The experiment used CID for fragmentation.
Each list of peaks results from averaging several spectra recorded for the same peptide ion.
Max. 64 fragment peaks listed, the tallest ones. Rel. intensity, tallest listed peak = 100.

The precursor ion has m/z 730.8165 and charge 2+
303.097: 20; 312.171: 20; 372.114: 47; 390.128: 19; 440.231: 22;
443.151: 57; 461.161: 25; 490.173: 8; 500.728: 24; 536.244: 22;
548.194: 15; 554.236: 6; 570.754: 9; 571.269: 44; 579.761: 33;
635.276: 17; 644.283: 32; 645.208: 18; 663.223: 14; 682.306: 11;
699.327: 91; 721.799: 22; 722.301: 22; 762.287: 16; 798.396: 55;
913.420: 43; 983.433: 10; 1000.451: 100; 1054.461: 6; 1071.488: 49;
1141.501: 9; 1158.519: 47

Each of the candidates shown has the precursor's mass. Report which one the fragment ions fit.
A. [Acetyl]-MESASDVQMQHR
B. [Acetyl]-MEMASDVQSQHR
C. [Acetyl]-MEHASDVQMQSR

A, namely [Acetyl]-MESASDVQMQHR. Matching b and y ions: 19 for A, 6 for B and 4 for C.

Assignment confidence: almost certain, 99%
Assigned peaks: b2 303.097 | y2 312.171 | b3-H2O 372.114 | b3 390.128 | y3 440.231 | b4-H2O 443.151 | b4 461.161 | y8^2 500.728 | y9^2 536.244 | b5 548.194 | y10-H2O^2 570.754 | y4 571.269 | y10^2 579.761 | y11-H2O^2 635.276 | y11^2 644.283 | b6-H2O 645.208 | b6 663.223 | y5-NH3 682.306 | y5 699.327 | parent-H2O^2 721.799 | parent-NH3^2 722.301 | b7 762.287 | y6 798.396 | y7 913.420 | y8 1000.451 | y9-NH3 1054.461 | y9 1071.488 | y10 1158.519